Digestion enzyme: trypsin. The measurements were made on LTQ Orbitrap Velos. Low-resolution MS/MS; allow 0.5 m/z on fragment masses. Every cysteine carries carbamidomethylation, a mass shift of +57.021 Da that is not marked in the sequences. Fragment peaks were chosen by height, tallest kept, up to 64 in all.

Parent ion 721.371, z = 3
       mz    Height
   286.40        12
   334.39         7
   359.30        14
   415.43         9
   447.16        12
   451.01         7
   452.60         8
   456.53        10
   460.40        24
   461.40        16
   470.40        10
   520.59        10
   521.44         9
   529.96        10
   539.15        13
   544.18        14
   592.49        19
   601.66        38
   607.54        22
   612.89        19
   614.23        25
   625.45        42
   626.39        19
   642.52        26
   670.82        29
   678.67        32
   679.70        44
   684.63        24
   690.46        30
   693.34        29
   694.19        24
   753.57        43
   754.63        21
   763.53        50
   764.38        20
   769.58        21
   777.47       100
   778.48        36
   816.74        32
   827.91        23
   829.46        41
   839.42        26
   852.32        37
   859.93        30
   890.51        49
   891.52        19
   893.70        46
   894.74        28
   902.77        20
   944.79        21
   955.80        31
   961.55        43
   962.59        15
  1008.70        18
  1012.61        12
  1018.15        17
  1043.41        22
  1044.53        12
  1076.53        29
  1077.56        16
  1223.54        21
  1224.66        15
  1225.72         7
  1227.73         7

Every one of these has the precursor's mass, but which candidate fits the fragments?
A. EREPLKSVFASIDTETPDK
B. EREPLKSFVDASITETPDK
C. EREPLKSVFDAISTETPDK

C, sequence EREPLKSVFDAISTETPDK.

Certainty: firm
Interpreted peaks: 359.30: y3, 460.40: y4, 690.46: y6, 777.47: y7, 890.51: y8, 961.55: y9, 1076.53: y10, 539.15: y10++, 1223.54: y11, 769.58: y14++, 678.67: y18+++, 415.43: b3, 625.45: b5, 753.57: b6, 470.40: b8++, 544.18: b9++, 601.66: b10++, 693.34: b12++, 852.32: b15++, 902.77: b16++, 1008.70: b18++, 529.96: y10-H2O++, 592.49: b10-H2O++, 684.63: b12-H2O++, 893.70: b16-H2O++, 626.39: b5 M+1, 754.63: b6 M+1, 778.48: y7 M+1, 891.52: y8 M+1, 962.59: y9 M+1, 1077.56: y10 M+1, 1224.66: y11 M+1